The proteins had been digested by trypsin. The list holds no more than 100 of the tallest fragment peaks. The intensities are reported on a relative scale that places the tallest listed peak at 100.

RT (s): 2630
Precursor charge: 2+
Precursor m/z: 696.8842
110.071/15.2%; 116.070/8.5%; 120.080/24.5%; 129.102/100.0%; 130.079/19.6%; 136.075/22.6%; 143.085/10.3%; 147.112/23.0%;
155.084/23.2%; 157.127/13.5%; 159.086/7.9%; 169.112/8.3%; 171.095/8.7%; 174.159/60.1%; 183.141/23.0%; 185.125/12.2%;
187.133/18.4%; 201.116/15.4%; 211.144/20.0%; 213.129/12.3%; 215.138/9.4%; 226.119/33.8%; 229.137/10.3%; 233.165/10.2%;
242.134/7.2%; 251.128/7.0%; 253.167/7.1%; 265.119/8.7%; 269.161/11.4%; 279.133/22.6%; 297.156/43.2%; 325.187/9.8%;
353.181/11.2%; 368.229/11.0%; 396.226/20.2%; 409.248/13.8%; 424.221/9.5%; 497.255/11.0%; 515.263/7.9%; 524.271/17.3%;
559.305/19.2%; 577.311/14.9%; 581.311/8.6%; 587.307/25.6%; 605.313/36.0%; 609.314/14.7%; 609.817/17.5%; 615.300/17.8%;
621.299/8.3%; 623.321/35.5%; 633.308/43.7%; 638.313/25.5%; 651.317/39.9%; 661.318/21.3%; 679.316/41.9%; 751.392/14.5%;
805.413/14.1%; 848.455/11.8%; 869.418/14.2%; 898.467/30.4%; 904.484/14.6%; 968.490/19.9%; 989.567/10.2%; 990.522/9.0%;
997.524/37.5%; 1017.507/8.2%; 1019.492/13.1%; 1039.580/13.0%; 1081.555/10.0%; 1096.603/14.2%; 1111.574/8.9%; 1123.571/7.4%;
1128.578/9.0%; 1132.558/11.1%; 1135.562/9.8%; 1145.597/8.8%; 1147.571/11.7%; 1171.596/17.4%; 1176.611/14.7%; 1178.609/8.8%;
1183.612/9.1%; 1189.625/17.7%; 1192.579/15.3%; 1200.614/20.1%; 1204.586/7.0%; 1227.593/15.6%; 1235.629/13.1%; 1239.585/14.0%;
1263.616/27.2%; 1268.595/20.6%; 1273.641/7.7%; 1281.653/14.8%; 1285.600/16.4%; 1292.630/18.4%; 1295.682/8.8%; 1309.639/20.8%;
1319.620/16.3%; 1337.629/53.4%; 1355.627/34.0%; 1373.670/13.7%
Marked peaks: y1 +K (147.112) | y3 +YV (409.248) | y4 +D (524.271) | y5 +N (638.313) | y6 +I (751.392) | y7 +F (898.467) | y8 +V (997.524) | y9 +V (1096.603) | y12 +GAA (1295.682) | b2 +PG (155.084) | b3 +A (226.119) | b4 +A (297.156) | b5 +V (396.226) | b11 (1147.571) | y1-H2O (129.102) | y5-NH3 (621.299) | a4 (269.161) | a5 (368.229) | F immonium (120.080) | Y immonium (136.075)
Match: PGAAVVFINDYVK (0.90)
Chemical formula: C66H101N15O18; Share of listed intensity explained: 27%; Backbone bonds with an ion: 12 of 12; Observed mass: 1391.754 Da; Cleavage: one end was not made by the enzyme; Order not fixed by the main ion series: none